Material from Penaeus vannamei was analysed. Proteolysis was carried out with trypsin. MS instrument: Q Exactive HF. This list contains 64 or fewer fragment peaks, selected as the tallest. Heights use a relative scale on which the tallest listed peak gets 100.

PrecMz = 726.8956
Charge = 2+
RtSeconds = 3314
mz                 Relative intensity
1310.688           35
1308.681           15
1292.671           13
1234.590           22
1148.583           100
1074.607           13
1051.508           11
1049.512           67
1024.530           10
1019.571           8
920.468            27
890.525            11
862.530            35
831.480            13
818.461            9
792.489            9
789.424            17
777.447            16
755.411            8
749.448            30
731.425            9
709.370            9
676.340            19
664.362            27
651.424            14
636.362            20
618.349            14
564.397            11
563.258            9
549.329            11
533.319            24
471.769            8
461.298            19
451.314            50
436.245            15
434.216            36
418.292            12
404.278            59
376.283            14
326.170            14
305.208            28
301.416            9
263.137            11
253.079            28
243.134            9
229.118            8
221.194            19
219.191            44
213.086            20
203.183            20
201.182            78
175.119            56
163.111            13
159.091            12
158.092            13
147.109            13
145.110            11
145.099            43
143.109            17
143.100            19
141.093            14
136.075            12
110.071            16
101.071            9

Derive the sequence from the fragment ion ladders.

The 2+ precursor at m/z 726.8956 corresponds to a neutral mass of 1451.777 Da.

y fragments, read from the C-terminus, starting with one water and one proton (19.018):
y1 175.119: +156.101 = R
y3 434.216: +259.097 = a mass that would fit C(+57.02) + V, or M + Q
y4 563.258: +129.042 = E
y5 676.340: +113.082 = L/I
y6 789.424: +113.084 = L/I
y7 920.468: +131.044 = M
y8 1049.512: +129.044 = E
Going from the last y ion to the whole peptide (MH+): 403.27 = V with the terminal +304.21

b-ion ladder, read starting at the N-terminus, from a single proton (1.007):
b1 404.278: +403.271 = V with the terminal +304.21
b2 533.319: +129.041 = E
b3 664.362: +131.043 = M
b4 777.447: +113.085 = L/I
b5 890.525: +113.078 = L/I
b6 1019.571: +129.046 = E
From the last b ion to the whole peptide (MH+ - H2O): 415.20 = an unassigned stretch

Combined: [+304.2054]-VEMLLE[gap 259.097]R. These steps give only the mass of each gap. Any L could be I.

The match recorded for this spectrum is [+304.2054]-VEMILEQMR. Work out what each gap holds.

QM weighs 259.099, for the gap of 259.097.
Total: 1451.778 Da calculated, 1451.777 Da from the precursor.

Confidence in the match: confident, 99%
Fragment ions:
y8: 1049.512
b1: 404.278
y1: 175.119
y3: 434.216
a5: 862.530
a4: 749.448
b3: 664.362
y7: 920.468
b2: 533.319
a3: 636.362
y5: 676.340
y6: 789.424
b4: 777.447
a1: 376.283
y1-17: 158.092
b5: 890.525
y4: 563.258
imm Q: 101.071
b6: 1019.571